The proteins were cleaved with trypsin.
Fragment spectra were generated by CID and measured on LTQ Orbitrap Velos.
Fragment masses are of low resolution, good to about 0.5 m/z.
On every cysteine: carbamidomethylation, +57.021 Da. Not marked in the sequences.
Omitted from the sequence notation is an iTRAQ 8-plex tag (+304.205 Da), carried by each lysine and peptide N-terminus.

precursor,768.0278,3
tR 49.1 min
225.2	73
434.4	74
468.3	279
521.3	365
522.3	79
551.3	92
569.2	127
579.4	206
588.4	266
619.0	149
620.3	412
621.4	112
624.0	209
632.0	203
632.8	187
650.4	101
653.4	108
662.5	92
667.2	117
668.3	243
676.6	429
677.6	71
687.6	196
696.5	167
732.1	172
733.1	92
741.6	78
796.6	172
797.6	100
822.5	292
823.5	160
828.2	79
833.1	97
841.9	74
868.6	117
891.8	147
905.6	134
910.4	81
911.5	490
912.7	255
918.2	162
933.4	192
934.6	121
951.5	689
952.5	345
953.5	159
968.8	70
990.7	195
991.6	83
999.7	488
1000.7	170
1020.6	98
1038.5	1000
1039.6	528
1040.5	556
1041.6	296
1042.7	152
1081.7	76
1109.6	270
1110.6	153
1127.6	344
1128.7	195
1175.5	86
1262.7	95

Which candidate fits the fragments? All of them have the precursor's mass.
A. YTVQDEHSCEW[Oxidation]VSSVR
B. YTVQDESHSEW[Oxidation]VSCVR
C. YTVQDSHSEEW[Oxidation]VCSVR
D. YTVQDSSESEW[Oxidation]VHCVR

Best fit: B
Compare the matched b and y ions: 12 for A, 24 for B, 14 for C and 9 for D.

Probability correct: 0.90
Labelled peaks: 434.4 (y3+) | 468.3 (b1+) | 521.3 (y4+) | 522.3 (y4+ M+1) | 551.3 (b2-H2O+) | 588.4 (y9++) | 620.3 (y5+) | 621.4 (y5+ M+1) | 624.0 (b8-H2O++) | 632.0 (y10++) | 650.4 (b3-H2O+) | 668.3 (b3+ or b9-NH3++) | 676.6 (b9++) | 696.5 (y11++) | 732.1 (b10-H2O++) | 796.6 (b4+) | 797.6 (b4+ M+1) | 822.5 (y6+) | 823.5 (y6+ M+1) | 833.1 (b11-H2O++) | 841.9 (b11++) | 911.5 (b5+) | 912.7 (b5+ M+1) | 918.2 (y15++) | 933.4 (y7-H2O+) | 934.6 (y7-H2O+ M+1) | 951.5 (y7+) | 952.5 (y7+ M+1) | 1038.5 (y8+) | 1039.6 (y8+ M+1) | 1040.5 (b6+) | 1041.6 (b6+ M+1) | 1109.6 (b7-H2O+) | 1127.6 (b7+) | 1128.7 (b7+ M+1) | 1175.5 (y9+) | 1262.7 (y10+)